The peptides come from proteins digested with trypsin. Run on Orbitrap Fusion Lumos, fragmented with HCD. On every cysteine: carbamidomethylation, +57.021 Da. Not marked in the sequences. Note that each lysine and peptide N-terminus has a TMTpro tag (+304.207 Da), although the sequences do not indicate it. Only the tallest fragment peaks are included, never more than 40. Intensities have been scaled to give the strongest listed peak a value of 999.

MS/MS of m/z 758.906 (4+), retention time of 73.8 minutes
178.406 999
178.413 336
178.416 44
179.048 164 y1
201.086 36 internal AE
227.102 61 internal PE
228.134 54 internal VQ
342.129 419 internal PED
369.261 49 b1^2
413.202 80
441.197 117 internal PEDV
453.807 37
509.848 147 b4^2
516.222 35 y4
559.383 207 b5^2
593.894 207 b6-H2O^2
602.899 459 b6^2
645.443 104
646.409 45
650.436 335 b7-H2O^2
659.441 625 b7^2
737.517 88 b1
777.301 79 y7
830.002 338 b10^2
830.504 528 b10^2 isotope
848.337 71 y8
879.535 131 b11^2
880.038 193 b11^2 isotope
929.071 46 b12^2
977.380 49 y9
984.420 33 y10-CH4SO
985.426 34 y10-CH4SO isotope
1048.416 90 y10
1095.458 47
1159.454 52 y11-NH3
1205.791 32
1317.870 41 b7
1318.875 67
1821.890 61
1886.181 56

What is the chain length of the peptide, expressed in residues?
23 residues.

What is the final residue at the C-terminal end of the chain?
It is cysteine (C).

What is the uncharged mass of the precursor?
Applying (m/z − 1.00728) × 4 yields 3031.595 Da.

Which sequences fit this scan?
1. KPALVSIPEDVVQAEAGGM[Oxidation]HTVC 99%

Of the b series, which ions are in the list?
b1, b4, b5, b6, b7, b10, b11 and b12.

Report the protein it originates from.
Regulator of chromosome condensation (RCC1, P18754), residues 59 to 81.

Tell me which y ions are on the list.
y1, y4, y7, y8, y9 and y10.

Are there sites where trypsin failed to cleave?
No missed cleavages.